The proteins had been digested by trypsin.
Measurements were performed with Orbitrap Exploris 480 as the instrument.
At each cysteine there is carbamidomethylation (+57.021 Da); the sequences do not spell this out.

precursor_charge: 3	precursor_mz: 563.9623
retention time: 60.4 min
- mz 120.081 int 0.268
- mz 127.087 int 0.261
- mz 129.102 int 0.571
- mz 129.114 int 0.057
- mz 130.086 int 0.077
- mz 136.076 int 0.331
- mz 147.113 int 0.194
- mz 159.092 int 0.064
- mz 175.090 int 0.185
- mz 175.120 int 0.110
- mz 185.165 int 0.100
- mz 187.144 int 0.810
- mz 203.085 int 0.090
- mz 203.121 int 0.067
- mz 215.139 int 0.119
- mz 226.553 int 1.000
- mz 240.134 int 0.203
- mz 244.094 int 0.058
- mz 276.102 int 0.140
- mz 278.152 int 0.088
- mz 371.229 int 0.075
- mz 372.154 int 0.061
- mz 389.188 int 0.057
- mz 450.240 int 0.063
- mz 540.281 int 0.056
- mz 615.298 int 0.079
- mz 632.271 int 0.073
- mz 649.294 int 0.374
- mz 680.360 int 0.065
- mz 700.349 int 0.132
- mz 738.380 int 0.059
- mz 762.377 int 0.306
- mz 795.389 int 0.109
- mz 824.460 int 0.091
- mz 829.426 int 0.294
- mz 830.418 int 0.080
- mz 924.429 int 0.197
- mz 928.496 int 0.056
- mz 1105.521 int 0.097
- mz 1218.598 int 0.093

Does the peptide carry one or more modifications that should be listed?
Negative.

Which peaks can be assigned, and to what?
| m/z | ion |
|---|---|
| 147.11 | y1 +K |
| 278.15 | y2 +M |
| 649.29 | y5 +NEQ |
| 762.38 | y6 +L |
| 1105.52 | y9 +DEV |
| 1218.60 | y10 +I |
| 738.38 | y12++ +EK |
| 215.14 | b2 +TI |
| 829.43 | b7 |
| 928.50 | b8 +V |
| 129.10 | y1-H2O |
| 130.09 | y1-NH3 |
| 389.19 | y3-NH3 |
| 632.27 | y5-NH3 |
| 187.14 | a2 |
| 371.23 | internal IEK |

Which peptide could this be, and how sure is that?
TIEKIDEVLNEQMK
Estimated confidence: very high, 99%

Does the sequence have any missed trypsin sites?
Uncut after K4; total 1.

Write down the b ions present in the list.
b2, b7 and b8.

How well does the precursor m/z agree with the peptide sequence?
A theoretical m/z of 563.9624 puts the error at -0.2 ppm.

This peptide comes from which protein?
Iron only hydrogenase large subunit (Ferpe_0857, H9UBS8), residues 527 to 540.